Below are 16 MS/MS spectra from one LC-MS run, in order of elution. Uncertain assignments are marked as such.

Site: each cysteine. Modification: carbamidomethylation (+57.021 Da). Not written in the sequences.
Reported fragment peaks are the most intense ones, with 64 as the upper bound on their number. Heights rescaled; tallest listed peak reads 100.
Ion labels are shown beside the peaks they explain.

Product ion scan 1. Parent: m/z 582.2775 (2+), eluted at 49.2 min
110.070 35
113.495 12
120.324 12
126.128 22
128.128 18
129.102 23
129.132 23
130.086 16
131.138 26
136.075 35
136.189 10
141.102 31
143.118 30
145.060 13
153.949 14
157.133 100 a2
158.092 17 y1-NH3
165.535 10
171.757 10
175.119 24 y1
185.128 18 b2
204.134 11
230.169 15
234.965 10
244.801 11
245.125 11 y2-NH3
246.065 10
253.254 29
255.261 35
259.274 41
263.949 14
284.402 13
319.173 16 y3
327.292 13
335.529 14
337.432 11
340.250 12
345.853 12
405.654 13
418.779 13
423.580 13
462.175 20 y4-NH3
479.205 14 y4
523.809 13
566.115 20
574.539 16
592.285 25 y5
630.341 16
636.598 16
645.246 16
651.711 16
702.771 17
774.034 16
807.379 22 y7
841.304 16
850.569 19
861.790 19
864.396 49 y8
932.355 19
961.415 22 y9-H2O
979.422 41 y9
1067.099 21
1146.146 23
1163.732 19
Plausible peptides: {"ALDGTNLCGSR": "99%"}
Mods: only the fixed ones | Elemental formula: C45H78N16O18S | Calculated mass: 1162.5401 Da | Bonds covered: 7 of 10 | Taxon: Mytilus galloprovincialis | Stretches of unproven order: A1-L2, T5-N6, G9-S10

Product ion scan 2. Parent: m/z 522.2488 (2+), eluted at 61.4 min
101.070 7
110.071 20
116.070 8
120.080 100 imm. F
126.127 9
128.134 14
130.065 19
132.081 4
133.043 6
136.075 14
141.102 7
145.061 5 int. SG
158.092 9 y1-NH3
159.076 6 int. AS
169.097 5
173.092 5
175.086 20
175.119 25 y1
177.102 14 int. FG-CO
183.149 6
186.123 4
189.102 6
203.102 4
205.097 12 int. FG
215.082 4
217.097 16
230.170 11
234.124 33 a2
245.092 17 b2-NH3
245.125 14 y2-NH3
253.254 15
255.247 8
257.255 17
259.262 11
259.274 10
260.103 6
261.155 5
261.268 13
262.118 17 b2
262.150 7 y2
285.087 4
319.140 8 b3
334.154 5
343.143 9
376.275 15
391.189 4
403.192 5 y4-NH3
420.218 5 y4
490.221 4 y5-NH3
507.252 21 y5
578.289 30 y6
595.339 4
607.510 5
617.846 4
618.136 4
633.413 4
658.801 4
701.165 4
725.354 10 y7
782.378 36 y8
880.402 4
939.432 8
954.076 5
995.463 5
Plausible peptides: {"NFGFASGTSR": "99%"}
Mods: none | Elemental formula: C45H66N14O15 | Calculated mass: 1042.4832 Da | Bonds covered: 7 of 9 | Taxon: Mytilus galloprovincialis | Stretches of unproven order: N1-F2, G7-T8

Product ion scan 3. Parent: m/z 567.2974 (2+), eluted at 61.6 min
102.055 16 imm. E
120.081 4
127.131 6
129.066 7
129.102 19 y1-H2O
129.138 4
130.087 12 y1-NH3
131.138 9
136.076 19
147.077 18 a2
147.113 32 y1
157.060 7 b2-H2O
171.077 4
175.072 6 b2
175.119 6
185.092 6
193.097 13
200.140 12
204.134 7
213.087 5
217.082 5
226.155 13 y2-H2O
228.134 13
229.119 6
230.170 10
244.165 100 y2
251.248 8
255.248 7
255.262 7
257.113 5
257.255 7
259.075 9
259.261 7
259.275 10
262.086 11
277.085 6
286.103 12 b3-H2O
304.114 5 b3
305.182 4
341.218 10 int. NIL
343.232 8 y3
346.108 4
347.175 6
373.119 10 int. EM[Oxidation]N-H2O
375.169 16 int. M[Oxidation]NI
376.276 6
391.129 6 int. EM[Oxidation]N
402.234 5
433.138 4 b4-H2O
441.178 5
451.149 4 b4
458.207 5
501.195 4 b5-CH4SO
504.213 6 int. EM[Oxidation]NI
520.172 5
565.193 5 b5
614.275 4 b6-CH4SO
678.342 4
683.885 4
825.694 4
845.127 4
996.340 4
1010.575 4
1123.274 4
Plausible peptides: {"SSEM[Oxidation]NILVPK": "99%"}
Mods: oxidation on M4 | Elemental formula: C48H84N12O17S | Calculated mass: 1132.5798 Da | Bonds covered: 7 of 9 | Taxon: Mytilus galloprovincialis | Stretches of unproven order: none

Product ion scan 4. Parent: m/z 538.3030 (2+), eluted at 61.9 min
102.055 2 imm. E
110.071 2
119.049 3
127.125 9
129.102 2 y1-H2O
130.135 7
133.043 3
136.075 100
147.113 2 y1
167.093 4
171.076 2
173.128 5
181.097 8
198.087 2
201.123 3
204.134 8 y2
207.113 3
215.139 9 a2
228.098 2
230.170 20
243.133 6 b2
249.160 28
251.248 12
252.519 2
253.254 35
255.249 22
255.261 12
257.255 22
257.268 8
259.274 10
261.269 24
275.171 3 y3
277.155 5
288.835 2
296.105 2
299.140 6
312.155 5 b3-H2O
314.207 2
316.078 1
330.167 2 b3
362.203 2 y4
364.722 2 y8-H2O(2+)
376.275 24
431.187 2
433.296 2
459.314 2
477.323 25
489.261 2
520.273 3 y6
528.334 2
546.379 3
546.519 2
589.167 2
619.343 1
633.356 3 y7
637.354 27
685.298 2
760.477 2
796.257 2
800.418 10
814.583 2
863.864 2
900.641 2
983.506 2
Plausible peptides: {"LESIIASSAGK": "90%"}
Mods: none | Elemental formula: C46H82N12O17 | Calculated mass: 1074.5921 Da | Bonds covered: 8 of 10 | Stretches of unproven order: L1-E2, A6-S7

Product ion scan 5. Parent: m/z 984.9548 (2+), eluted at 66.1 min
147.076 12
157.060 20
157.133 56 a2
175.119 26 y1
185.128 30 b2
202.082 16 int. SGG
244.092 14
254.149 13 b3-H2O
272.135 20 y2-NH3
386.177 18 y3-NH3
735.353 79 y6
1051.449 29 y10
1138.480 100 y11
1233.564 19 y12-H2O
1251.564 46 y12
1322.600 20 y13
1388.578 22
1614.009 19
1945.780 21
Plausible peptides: {"ALSSSGGSALSSGGDGQFNNR": "90%"}
Mods: none | Elemental formula: C78H125N27O33 | Calculated mass: 1967.8933 Da | Bonds covered: 7 of 20 | Taxon: Mytilus galloprovincialis | Stretches of unproven order: A1-L2, S3-S8, S12-D15, G16-N20

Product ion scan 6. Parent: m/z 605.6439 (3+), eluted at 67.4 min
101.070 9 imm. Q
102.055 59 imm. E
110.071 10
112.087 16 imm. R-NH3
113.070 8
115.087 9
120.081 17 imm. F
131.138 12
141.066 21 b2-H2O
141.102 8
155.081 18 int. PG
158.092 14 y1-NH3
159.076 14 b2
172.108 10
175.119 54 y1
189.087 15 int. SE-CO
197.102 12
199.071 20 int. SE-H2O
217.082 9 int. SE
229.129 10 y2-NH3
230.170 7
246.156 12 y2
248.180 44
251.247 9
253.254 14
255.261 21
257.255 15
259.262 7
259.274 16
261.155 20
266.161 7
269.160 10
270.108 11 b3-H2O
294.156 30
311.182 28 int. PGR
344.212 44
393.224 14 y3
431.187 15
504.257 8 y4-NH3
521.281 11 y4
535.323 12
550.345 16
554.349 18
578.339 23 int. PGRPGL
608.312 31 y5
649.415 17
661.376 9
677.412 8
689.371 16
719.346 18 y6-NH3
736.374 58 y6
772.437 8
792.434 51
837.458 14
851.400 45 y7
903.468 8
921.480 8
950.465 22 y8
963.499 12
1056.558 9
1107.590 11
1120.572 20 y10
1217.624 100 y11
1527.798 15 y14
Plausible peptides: {"ASEPGRPGLVDQSQFAR": "99%"}
Mods: none | Elemental formula: C77H123N25O26 | Calculated mass: 1813.9071 Da | Bonds covered: 12 of 16 | Taxon: Mytilus galloprovincialis | Stretches of unproven order: A1-S2, P4-R6, G8-L9

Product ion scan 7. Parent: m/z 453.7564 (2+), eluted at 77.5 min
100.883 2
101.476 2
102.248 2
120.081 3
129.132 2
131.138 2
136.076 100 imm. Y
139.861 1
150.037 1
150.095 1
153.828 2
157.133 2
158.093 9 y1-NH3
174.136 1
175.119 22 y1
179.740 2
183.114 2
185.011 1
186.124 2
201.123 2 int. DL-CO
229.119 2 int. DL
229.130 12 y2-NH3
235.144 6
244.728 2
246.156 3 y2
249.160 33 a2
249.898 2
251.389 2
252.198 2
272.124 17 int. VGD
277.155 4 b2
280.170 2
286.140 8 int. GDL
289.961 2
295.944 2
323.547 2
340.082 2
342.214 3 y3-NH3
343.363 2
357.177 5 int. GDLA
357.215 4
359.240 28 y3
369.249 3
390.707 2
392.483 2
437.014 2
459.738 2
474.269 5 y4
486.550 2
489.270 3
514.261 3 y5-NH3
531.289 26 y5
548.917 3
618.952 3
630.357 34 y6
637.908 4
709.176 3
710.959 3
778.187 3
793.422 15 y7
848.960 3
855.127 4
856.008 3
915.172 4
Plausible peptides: {"LYVGDLAR": "99%"}
Mods: none | Elemental formula: C41H67N11O12 | Calculated mass: 905.4971 Da | Bonds covered: 7 of 7 | Taxon: Mytilus galloprovincialis | Stretches of unproven order: none

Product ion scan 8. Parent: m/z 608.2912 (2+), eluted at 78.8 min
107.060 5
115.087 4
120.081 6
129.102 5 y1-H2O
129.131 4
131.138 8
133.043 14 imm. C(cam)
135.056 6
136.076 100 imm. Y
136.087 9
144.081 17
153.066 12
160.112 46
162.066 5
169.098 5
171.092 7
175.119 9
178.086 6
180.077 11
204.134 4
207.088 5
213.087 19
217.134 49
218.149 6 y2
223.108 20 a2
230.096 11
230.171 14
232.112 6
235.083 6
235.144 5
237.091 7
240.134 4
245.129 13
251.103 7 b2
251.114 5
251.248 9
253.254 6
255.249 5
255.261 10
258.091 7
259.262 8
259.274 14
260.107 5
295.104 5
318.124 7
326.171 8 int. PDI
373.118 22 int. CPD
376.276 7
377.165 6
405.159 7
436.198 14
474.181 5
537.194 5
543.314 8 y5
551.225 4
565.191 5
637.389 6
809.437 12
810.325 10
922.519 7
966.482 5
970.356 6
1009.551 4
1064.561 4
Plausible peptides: {"YSYVCPDIAK": "90%"}
Mods: only the fixed ones | Elemental formula: C55H82N12O17S | Calculated mass: 1214.5642 Da | Bonds covered: 3 of 9 | Taxon: Mytilus galloprovincialis | Stretches of unproven order: Y1-S2, Y3-C5, P6-I8, A9-K10

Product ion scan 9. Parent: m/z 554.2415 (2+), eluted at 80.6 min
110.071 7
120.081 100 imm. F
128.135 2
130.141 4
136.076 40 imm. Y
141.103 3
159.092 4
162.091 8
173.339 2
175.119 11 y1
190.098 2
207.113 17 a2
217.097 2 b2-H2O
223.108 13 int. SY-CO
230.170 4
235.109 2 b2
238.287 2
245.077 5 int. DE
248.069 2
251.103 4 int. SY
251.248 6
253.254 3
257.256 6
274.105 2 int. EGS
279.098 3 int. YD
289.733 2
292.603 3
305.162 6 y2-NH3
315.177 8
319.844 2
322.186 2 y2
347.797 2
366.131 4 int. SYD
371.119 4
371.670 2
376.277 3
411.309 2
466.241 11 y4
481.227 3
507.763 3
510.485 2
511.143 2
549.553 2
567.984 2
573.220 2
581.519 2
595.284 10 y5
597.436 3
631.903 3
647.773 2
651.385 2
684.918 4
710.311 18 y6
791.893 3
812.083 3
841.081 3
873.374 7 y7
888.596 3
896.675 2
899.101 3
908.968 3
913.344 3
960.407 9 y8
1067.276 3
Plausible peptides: {"FSYDEGSFR": "99%"}
Mods: none | Elemental formula: C50H66N12O17 | Calculated mass: 1106.4669 Da | Bonds covered: 7 of 8 | Taxon: Mytilus galloprovincialis | Stretches of unproven order: G6-S7

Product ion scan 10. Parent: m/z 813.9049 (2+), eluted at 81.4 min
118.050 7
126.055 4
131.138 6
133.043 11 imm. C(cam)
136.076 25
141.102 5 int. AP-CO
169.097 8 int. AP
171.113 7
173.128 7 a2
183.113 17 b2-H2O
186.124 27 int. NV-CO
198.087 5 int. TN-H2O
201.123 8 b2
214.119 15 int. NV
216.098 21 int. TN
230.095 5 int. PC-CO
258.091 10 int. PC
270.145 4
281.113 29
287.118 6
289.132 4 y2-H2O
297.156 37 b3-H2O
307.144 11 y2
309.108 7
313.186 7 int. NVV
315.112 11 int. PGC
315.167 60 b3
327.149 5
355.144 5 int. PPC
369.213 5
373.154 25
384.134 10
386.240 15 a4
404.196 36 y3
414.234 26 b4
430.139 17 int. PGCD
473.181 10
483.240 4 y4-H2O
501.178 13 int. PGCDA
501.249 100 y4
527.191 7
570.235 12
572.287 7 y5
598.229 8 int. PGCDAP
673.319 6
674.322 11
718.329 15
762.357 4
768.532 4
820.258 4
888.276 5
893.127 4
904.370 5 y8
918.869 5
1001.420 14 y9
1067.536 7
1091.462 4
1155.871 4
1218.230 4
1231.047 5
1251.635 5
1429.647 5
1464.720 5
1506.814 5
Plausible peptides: {"VTNVVIPGCDAPPCK": "99%"}
Mods: only the fixed ones | Elemental formula: C69H115N19O22S2 | Calculated mass: 1625.7905 Da | Bonds covered: 9 of 14 | Taxon: Mytilus galloprovincialis | Stretches of unproven order: V1-T2, V5-I6, G8-D10, C14-K15

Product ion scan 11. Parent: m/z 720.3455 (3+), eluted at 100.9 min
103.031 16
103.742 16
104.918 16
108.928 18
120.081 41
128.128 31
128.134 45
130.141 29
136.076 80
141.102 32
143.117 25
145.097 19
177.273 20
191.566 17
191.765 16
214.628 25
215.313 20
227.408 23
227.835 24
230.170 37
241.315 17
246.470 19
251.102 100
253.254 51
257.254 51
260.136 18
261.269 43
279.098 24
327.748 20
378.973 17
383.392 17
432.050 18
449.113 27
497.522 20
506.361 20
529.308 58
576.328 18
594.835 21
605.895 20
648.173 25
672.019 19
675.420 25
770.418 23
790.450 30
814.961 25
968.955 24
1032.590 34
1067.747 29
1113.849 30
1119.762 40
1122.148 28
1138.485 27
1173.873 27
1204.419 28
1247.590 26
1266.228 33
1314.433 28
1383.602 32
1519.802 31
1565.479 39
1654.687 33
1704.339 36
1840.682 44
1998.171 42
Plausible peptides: none found

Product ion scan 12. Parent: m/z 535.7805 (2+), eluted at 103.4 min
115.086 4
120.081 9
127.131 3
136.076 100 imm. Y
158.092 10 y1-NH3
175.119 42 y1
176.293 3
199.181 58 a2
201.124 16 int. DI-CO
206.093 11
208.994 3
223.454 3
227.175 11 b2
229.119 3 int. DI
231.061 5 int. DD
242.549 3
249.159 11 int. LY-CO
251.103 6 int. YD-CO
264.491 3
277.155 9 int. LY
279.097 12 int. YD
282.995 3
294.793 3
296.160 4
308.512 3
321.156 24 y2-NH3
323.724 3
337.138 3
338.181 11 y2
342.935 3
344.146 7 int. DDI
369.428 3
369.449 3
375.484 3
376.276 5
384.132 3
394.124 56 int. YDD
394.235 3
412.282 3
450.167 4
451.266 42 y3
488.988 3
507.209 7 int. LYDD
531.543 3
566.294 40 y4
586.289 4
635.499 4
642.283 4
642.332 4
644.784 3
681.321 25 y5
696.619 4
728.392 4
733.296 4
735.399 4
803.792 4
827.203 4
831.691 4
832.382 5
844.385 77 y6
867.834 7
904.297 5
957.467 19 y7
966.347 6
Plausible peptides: {"LLYDDIYR": "99%"}
Mods: none | Elemental formula: C50H75N11O15 | Calculated mass: 1069.5444 Da | Bonds covered: 7 of 7 | Stretches of unproven order: none

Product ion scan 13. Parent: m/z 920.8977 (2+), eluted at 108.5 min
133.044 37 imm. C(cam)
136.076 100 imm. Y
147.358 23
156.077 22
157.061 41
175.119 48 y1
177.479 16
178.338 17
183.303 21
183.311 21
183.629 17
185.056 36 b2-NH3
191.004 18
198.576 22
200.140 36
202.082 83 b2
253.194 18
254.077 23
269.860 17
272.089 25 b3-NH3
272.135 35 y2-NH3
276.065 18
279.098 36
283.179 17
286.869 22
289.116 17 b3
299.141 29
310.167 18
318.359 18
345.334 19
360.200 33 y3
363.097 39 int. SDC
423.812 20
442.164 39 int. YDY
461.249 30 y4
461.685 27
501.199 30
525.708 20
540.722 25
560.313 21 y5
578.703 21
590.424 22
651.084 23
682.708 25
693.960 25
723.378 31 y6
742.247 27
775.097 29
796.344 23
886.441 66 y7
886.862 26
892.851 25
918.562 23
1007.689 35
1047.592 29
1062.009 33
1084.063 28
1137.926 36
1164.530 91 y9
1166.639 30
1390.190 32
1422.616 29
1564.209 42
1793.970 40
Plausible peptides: {"SNSDCIYDYYVTANR": "99%"}
Mods: only the fixed ones | Elemental formula: C78H113N21O29S | Calculated mass: 1839.7734 Da | Bonds covered: 9 of 14 | Taxon: Mytilus galloprovincialis | Stretches of unproven order: S1-N2, D4-I6, Y7-D8, A13-N14

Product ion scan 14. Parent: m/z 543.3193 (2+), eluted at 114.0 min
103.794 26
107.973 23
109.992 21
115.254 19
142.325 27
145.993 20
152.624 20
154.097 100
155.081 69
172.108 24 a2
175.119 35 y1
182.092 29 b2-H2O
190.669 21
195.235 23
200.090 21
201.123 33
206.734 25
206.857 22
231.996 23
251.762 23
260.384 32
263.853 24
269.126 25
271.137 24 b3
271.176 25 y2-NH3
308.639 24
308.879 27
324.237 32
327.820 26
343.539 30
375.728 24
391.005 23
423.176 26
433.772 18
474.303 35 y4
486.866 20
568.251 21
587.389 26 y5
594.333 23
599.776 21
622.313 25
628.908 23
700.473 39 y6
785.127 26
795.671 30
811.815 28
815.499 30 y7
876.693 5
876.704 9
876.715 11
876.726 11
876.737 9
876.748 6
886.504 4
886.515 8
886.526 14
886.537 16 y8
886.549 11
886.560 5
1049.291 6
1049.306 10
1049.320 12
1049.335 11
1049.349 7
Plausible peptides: {"QAADLISVLR": "99%"}
Mods: none | Elemental formula: C47H84N14O15 | Calculated mass: 1084.6241 Da | Bonds covered: 6 of 9 | Stretches of unproven order: Q1-A2, S7-L9

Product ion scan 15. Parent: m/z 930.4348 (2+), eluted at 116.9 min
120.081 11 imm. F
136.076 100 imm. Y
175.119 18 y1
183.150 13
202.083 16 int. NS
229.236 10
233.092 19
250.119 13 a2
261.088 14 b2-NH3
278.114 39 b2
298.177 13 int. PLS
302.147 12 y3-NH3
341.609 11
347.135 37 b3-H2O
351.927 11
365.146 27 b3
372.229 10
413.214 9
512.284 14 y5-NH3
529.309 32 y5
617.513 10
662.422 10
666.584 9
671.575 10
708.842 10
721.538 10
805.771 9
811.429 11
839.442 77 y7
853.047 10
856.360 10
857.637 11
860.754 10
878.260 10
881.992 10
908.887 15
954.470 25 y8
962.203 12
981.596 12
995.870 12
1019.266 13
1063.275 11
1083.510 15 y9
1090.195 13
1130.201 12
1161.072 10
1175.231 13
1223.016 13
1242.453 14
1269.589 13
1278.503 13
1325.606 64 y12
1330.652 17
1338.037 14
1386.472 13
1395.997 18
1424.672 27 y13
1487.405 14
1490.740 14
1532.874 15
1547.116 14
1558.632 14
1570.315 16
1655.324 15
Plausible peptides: {"YNSAVGNAEDFYPLSGR": "99%"}
Mods: none | Elemental formula: C82H118N22O28 | Calculated mass: 1858.8486 Da | Bonds covered: 9 of 16 | Taxon: Mytilus galloprovincialis | Stretches of unproven order: Y1-N2, G6-A8, F11-Y12, P13-G16

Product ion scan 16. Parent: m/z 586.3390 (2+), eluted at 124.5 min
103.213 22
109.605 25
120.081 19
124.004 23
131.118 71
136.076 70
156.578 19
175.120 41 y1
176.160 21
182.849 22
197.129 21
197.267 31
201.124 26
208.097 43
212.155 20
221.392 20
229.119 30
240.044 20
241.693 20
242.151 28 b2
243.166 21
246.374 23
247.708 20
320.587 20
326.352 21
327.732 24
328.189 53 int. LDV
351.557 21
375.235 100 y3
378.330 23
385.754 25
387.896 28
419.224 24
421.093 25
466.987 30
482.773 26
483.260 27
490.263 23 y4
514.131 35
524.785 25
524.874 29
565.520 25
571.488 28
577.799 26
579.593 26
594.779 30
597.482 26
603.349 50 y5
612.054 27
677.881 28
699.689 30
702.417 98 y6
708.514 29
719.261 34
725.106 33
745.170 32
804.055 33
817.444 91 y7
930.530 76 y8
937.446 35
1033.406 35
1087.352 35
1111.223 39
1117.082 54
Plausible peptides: {"LQLDVLDTVR": "99%"}
Mods: none | Elemental formula: C51H90N14O17 | Calculated mass: 1170.6608 Da | Bonds covered: 7 of 9 | Taxon: Mytilus galloprovincialis | Stretches of unproven order: L1-Q2, T8-V9

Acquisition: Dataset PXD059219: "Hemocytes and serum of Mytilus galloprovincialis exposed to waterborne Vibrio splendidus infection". Origin (species): Mytilus galloprovincialis. Mediterranean mussels were challenged with waterborne Vibrio splendidus for 24 hours and hemolymph proteomes were compared with unchallenged controls. Hemocytes and serum were analysed separately, each as a TMT 10-plex of 5 control and 5 infected pools, fractionated into 8 high-pH fractions. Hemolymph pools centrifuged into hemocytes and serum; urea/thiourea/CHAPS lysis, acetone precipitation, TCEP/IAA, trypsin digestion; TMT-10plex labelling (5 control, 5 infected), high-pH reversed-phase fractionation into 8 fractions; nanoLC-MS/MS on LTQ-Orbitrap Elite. Experimental condition: run type: fraction series; material: hemocytes; tmt mix: 5 control and 5 Vibrio splendidus infected pools; fraction: high pH fraction 2. The digesting enzyme was trypsin. These spectra were measured on LTQ Orbitrap Elite.